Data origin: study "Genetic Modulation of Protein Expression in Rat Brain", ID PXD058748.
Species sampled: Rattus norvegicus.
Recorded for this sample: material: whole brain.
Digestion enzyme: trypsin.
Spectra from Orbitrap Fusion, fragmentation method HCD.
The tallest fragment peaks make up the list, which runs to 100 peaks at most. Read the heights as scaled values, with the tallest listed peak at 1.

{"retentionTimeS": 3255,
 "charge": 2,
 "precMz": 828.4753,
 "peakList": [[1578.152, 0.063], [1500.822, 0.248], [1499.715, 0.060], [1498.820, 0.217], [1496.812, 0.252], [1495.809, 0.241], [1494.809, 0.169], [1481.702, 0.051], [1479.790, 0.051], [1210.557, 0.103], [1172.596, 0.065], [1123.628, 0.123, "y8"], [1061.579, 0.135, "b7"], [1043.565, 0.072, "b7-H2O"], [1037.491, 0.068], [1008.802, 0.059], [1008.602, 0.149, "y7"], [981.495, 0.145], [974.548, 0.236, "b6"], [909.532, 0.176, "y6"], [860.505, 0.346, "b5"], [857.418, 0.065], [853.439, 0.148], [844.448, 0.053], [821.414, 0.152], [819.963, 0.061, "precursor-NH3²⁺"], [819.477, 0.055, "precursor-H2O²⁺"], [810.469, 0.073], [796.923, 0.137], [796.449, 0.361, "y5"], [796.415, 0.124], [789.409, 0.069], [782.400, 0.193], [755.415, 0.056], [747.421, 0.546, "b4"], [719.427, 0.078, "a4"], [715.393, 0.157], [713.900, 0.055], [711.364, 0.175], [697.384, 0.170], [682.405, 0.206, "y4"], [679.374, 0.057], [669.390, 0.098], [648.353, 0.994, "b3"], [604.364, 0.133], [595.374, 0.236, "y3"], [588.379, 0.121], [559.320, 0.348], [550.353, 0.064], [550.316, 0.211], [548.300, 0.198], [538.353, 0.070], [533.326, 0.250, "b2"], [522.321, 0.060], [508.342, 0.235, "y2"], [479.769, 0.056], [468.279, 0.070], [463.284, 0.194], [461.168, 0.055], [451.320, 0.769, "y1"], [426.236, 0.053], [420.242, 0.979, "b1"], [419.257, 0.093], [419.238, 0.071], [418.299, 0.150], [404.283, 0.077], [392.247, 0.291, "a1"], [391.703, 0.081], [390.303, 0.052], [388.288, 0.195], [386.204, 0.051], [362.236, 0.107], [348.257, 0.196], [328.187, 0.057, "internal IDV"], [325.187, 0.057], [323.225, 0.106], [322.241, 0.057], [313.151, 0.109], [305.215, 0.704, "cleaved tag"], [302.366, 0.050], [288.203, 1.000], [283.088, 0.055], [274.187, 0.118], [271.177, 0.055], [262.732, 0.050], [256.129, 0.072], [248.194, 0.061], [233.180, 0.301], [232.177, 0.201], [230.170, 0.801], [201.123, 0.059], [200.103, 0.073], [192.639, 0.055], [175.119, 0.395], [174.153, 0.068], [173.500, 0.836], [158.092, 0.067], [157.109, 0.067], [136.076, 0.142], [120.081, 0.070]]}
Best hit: [+304.2071]-DIDVLNSSGK[+304.2071]
Reliability: 0.99
Chemical formula: C59[13C]14H124N14[15N]4O24 | Theoretical neutral mass: 1654.9387 Da | Backbone bonds with an ion: 9 of 9 | Protein: SWI/SNF related, matrix associated, actin dependent regulator of chromatin, subfamily a, member 1 (Smarca1, A0A8I5YCJ3) | Residues: 438-447 | Protein's organism: Rattus norvegicus | Order taken from the database: none